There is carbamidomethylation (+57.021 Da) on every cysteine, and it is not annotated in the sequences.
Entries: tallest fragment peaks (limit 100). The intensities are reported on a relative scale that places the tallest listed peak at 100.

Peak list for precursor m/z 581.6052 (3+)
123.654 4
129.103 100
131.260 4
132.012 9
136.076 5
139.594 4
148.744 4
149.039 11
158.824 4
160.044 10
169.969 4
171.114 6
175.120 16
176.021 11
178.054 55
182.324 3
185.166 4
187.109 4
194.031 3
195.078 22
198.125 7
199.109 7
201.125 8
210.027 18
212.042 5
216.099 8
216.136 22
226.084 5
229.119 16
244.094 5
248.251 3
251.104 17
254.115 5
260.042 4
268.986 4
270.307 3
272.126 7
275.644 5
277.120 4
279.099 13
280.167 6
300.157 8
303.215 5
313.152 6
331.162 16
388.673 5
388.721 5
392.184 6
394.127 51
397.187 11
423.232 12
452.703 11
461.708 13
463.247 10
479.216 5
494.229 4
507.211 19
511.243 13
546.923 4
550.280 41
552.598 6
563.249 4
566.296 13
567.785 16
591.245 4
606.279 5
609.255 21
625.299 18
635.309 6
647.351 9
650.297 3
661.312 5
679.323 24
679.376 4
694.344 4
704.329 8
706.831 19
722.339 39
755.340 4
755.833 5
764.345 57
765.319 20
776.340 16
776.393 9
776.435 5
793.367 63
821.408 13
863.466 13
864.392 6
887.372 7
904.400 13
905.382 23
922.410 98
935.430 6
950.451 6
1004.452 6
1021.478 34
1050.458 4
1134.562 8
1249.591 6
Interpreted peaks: y1 +R (175.120), y2 +K (303.215), y3 +C (463.247), y4 +S (550.280), y4++ (275.644), y5 +E (679.323), y6 +N (793.367), y6++ (397.187), y7 +E (922.410), y7++ (461.708), y8 +V (1021.478), y8++ (511.243), y9 +L (1134.562), y9++ (567.785), y10 +D (1249.591), y10++ (625.299), y11++ +Y (706.831), y12++ +D (764.345), y13+++ +K (552.598), b2 +SK (216.136), b3 +D (331.162), b4 +Y (494.229), b5 +D (609.255), b6 +L (722.339), b7 +V (821.408), b8 +E (950.451), y5-H2O (661.312), y6-NH3 (776.340), y6-NH3++ (388.673), y7-H2O (904.400), y7-NH3 (905.382), y7-H2O++ (452.703), y8-NH3 (1004.452), y12-H2O++ (755.340), y12-NH3++ (755.833), b2-H2O (198.125), b2-NH3 (199.109), b3-H2O (313.152), b5-H2O (591.245), b6-H2O (704.329), a6 (694.344), internal-DL-CO (201.125), internal-EN-CO (216.099), internal-EN-H2O (226.084), internal-DL (229.119), internal-EN (244.094), internal-DY-CO (251.104), internal-DY (279.099), internal-YDL (392.184), internal-DYD (394.127), internal-DYDL (507.211), immonium Y (136.076)
Peptide call: SKDYDLVENESCKR - 0.99
Modifications: only the fixed ones | Elemental formula: C71H115N21O28S | Intensity explained: 65% | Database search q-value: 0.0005 | Organism: Kuenenia stuttgartiensis | Residues the ladder does not order: none

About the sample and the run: organism=Candidatus Kuenenia stuttgartensis. Conditions of this sample: run type: fraction series; strain: CSTR1; material: cell extract; extract: size exclusion fraction F17 (0.5 mL); fraction: F17. Cleaved with trypsin. Measured on Orbitrap Fusion (HCD).